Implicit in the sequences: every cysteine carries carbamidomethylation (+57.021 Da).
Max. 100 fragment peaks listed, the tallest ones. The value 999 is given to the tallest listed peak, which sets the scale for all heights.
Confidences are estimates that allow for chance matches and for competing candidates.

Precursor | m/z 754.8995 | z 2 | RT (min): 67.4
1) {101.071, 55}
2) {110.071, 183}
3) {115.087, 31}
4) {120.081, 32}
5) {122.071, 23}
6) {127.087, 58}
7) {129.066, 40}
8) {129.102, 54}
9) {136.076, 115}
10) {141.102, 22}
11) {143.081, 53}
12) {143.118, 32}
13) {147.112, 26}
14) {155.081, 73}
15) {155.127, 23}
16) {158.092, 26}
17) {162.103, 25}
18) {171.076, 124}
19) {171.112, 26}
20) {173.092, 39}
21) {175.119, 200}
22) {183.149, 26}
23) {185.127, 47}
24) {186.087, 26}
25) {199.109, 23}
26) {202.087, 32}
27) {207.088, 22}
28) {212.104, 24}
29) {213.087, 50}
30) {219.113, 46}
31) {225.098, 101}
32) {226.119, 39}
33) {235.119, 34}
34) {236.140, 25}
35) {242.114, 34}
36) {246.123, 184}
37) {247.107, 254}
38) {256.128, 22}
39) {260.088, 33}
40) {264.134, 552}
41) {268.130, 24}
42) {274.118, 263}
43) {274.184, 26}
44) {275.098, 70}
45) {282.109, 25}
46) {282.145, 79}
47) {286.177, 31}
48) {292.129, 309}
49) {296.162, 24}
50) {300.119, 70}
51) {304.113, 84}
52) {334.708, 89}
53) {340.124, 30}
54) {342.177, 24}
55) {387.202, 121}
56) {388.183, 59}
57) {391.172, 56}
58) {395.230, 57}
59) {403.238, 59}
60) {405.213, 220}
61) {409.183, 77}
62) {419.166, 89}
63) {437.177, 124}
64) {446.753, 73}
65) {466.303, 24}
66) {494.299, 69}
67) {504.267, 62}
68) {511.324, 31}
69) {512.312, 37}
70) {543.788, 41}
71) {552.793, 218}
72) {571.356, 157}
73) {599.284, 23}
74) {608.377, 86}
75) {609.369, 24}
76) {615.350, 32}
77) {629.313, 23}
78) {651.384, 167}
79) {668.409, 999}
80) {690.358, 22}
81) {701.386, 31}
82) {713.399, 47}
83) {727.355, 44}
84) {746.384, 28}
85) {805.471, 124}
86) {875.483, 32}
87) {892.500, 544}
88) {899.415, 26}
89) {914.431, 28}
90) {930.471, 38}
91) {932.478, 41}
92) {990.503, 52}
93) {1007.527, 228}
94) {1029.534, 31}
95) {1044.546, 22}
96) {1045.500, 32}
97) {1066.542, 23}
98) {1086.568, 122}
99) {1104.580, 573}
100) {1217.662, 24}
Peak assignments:
175.119 → y1
274.184 → y2
571.356 → y5
668.409 → y6
334.708 → y6++
805.471 → y7
403.238 → y7++
892.500 → y8
446.753 → y8++
1007.527 → y9
504.267 → y9++
1104.580 → y10
552.793 → y10++
1217.662 → y11
292.129 → b2
405.213 → b3
158.092 → y1-NH3
651.384 → y6-NH3
990.503 → y9-NH3
1086.568 → y10-H2O
543.788 → y10-H2O++
274.118 → b2-H2O
387.202 → b3-H2O
388.183 → b3-NH3
599.284 → b5-H2O
101.071 → a1
264.134 → a2
746.384 → p-NH3++
171.112 → int(PT-CO)
199.109 → int(PT)
207.088 → int(SH-H2O)
213.087 → int(PN[Deamidated])
225.098 → int(SH)
235.119 → int(HP)
282.109 → int(PN[Deamidated]S-H2O)
296.162 → int(PPT)
300.119 → int(PN[Deamidated]S)
340.124 → int(N[Deamidated]SH)
395.230 → int(PPTV)
437.177 → int(PN[Deamidated]SH)
494.299 → int(PPTVV)
110.071 → immonium H
136.076 → immonium Y
Leading candidate: QYLPN[Deamidated]SHPPTVVR
Certainty: very high
Competing matches: none close
Chemical formula: C68H105N19O20 | Mass error: +4.1 ppm | Intensity explained: 71% | Source protein: Kappa-casein (CSN3, P07498) | Position in protein: 97-109 | Species: Homo sapiens | Precursor neutral mass: 1507.784 Da | Residues whose order the peaks leave open: Q1-Y2, P9-V11

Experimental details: The sample is from Homo sapiens. Conditions of this sample: material: breast tumour tissue (FFPE) spiked with super-SILAC mix. Enzyme used for proteolysis: trypsin. Fragmented by HCD.